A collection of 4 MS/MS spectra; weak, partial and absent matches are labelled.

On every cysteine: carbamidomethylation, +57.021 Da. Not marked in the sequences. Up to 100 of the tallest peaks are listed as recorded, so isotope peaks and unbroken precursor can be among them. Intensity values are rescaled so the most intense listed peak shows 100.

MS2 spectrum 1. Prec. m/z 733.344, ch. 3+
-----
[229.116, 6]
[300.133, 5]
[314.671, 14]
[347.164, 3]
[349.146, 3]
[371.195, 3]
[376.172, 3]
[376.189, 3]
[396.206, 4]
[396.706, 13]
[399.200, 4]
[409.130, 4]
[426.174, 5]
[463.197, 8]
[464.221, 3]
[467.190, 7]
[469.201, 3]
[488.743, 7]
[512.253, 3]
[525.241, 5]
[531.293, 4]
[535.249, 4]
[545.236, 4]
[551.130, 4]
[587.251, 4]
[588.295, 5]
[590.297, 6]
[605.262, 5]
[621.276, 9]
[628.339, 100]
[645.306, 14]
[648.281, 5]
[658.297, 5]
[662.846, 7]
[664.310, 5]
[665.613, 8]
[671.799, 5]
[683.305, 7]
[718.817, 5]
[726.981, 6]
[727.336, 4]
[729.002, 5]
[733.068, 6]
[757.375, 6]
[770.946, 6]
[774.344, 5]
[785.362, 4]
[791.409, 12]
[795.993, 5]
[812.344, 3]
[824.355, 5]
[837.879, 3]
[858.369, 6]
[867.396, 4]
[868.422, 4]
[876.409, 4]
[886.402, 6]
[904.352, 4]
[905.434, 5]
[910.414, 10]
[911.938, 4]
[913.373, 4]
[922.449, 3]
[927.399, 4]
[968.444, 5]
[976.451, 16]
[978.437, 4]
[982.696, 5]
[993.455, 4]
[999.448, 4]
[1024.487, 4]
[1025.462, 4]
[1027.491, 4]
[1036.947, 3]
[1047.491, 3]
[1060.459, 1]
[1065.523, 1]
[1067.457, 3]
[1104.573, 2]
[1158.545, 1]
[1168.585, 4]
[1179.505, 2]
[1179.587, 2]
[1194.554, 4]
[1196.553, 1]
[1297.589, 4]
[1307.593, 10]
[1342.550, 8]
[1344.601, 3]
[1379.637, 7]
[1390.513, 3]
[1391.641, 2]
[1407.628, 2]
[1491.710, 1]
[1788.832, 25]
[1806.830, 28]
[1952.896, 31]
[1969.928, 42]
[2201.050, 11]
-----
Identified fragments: 628.339 (y6+), 1969.928 (y19+), 1952.896 (y19-NH3+), 1788.832 (y18-H2O+), 976.451 (y19-H2O++), 314.671 (y6++), 791.409 (y7+), 1307.593 (y13-H2O+), 229.116 (b2+), 905.434 (y8-NH3+), 868.422 (y17++), 727.336 (precursor-H2O+++), 531.293 (y5+), 396.206 (y7++), 512.253 (y9++), 922.449 (y8+), 1407.628 (b14+), 1158.545 (b12-NH3+)
Likeliest peptide: DLYAN(-nh3)TVLSGGTTMYPGIADR
Confidence: 0.15
Runners-up: DLYAN(-nh3)TVLSGGTTMYPGLADR - 0.15
Observed mass: 2197.010 Da

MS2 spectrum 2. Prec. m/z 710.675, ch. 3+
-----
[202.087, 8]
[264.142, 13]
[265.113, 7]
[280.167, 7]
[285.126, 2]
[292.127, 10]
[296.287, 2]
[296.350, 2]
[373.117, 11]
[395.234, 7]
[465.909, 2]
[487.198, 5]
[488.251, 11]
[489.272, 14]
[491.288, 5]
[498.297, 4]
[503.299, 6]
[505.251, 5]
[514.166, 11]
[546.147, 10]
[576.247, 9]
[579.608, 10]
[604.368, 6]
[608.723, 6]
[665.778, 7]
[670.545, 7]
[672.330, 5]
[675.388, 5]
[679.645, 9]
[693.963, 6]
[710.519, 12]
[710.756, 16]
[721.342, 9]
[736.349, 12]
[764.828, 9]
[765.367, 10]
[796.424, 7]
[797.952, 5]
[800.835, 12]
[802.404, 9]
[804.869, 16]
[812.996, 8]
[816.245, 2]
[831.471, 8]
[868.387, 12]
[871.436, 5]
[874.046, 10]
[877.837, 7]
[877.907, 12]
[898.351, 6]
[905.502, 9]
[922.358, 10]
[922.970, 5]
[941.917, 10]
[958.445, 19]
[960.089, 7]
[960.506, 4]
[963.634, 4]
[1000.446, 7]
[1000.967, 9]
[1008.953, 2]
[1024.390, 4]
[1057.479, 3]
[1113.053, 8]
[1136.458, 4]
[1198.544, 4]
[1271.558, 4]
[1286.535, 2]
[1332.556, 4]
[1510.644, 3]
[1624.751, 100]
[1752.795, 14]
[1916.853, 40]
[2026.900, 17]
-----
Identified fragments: 1624.751 (y16+), 958.445 (y18++), 1752.795 (y17+), 489.272 (y5+), 868.387 (y17-NH3++), 488.251 (b4-H2O+), 831.471 (y8+), 1000.446 (y19-NH3++), 672.330 (b6-H2O+), 960.506 (y9+), 1510.644 (b14-H2O+), 1008.953 (y19++)
Likeliest peptide: ITYQPSTGEGNEQTITVGGR with a sodium ion in place of a proton (+21.982 Da) (unlocalised)
Confidence: 0.40
Runners-up: none found
Observed mass: 2129.003 Da

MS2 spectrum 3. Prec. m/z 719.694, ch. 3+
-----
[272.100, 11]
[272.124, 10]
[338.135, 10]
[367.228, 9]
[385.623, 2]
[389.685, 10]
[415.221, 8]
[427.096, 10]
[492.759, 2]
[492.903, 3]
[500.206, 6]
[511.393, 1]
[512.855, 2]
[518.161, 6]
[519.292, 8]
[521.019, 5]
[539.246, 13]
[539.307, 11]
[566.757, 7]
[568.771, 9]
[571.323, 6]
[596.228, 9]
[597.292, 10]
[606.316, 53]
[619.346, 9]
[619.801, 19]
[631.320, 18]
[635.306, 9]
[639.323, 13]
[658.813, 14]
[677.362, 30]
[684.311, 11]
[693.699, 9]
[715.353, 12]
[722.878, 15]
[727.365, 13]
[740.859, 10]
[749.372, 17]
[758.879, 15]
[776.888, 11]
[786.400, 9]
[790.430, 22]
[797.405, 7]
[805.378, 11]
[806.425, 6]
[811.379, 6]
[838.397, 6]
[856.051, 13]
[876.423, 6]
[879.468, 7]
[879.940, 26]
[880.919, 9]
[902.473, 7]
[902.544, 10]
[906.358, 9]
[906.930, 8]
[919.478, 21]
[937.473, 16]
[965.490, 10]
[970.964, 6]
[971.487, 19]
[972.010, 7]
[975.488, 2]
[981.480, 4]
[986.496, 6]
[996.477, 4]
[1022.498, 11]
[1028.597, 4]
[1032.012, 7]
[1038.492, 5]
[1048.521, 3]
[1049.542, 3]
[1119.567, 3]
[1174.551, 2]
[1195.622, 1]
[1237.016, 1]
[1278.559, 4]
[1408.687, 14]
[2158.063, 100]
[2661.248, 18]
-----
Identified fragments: 606.316 (y6+), 677.362 (y7+), 790.430 (y8+), 919.478 (y9+), 619.801 (b11++), 539.246 (b5+), 684.311 (b12++), 740.859 (b13++), 389.685 (b7-H2O++), 415.221 (y4-NH3+), 519.292 (y5+), 902.473 (y9-NH3+), 970.964 (y18-NH3++), 811.379 (b15-NH3++), 1038.492 (b9+), 1119.567 (y11+), 1048.521 (y10+)
Likeliest peptide: QAD(-h2o)LEKEELAEELASSLSGR
Confidence: 0.10
Runners-up: QADLE(-h2o)KEELAEELASSLSGR - 0.10; QADLEKE(-h2o)ELAEELASSLSGR - 0.10; QADLEKEE(-h2o)LAEELASSLSGR - 0.10
Observed mass: 2156.060 Da

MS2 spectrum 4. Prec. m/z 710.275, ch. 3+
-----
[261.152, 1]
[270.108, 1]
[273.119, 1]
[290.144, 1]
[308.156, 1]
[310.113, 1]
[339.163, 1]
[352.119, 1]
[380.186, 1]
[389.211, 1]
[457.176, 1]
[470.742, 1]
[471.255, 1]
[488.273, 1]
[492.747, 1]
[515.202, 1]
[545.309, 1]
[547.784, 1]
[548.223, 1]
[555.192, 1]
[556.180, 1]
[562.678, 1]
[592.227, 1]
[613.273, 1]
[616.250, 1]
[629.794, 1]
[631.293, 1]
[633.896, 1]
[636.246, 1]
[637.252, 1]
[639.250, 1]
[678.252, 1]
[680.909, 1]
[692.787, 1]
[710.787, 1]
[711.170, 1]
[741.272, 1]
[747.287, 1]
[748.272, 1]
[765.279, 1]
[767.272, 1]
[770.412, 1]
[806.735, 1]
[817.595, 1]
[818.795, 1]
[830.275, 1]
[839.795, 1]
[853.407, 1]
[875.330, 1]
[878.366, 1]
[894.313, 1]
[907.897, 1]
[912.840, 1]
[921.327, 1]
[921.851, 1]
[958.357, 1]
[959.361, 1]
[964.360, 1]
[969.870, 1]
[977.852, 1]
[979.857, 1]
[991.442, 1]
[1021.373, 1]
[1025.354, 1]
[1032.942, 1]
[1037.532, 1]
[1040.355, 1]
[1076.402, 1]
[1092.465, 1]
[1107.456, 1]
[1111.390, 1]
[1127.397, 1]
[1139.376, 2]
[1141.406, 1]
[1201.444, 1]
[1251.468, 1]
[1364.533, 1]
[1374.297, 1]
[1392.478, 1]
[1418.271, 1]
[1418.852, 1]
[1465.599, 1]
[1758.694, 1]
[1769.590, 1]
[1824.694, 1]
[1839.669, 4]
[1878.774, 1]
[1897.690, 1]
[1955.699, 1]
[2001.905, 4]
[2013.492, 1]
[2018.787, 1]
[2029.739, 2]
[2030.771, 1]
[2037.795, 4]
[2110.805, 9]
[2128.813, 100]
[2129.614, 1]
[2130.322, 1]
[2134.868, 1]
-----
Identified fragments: 2128.813 (precursor+), 1839.669 (b15+), 2029.739 (y16+), 290.144 (y2+), 894.313 (y14++), 1251.468 (b10+), 878.366 (y7+), 977.852 (b16++), 1364.533 (b11+), 765.279 (y6+), 958.357 (y15++), 991.442 (y8+), 1201.444 (y10+), 273.119 (y2-NH3+), 636.246 (y5+), 1897.690 (y15-H2O+), 1769.590 (y14-H2O+), 613.273 (b5-H2O+), 592.227 (y10-H2O++), 631.293 (b5+), 471.255 (b4+), 1127.397 (y9-NH3+), 747.287 (b12++), 818.795 (b13-NH3++), 310.113 (y5-NH3++)
Likeliest peptide: VNKECCHGDLLECADDR, carrying a calcium ion in place of two protons (+37.947 Da) at an undetermined site
Confidence: 0.40
Runners-up: none found
Observed mass: 2127.803 Da

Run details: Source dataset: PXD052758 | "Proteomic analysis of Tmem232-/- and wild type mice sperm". The sample under study is from Mus musculus. The digesting enzyme was trypsin. Instrument = timsTOF Pro. Fragment m/z values are singly charged equivalents where a charge could be assigned, and as recorded otherwise.